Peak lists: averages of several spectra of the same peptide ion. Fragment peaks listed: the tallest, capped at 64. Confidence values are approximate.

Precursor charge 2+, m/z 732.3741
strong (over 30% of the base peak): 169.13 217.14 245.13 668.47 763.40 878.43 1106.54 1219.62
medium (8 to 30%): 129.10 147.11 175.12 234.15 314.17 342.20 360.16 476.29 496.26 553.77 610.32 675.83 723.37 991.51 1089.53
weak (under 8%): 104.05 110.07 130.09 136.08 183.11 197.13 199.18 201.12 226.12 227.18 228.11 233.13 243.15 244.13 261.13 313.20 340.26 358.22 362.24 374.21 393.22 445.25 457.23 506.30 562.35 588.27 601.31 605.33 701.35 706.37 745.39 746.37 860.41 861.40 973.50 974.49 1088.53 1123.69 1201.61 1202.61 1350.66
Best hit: IMIDLDGTENKSK
Match probability: 0.99
Elemental formula: C61H106N16O23S
Backbone bonds with an ion: 12 of 12
From protein: Enolase (eno, P0A6P9)
Fragment ions:
ion	m/z
y1	147.11
y2	234.15
y3	362.24
y4	476.29
y5	605.33
y6	706.37
y7	763.40
y8	878.43
y9	991.51
y9^2+	496.26
y10	1106.54
y10^2+	553.77
y11	1219.62
y11^2+	610.32
y12	1350.66
y12^2+	675.83
b2	245.13
b3	358.22
y1-H2O	129.10
y1-NH3	130.09
y7-H2O	745.39
y7-NH3	746.37
y8-H2O	860.41
y8-NH3	861.40
y9-H2O	973.50
y9-NH3	974.49
y10-H2O	1088.53
y11-H2O	1201.61
y11-H2O^2+	601.31
a2	217.14
precursor-H2O^2+	723.37
internal NK	243.15
internal IDL	342.20
internal MID	360.16
internal IDLD	457.23
Imm-M	104.05
y11-H2O isotope	1202.61

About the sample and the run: Biological source: Escherichia coli. For these spectra the fragmentation method was HCD.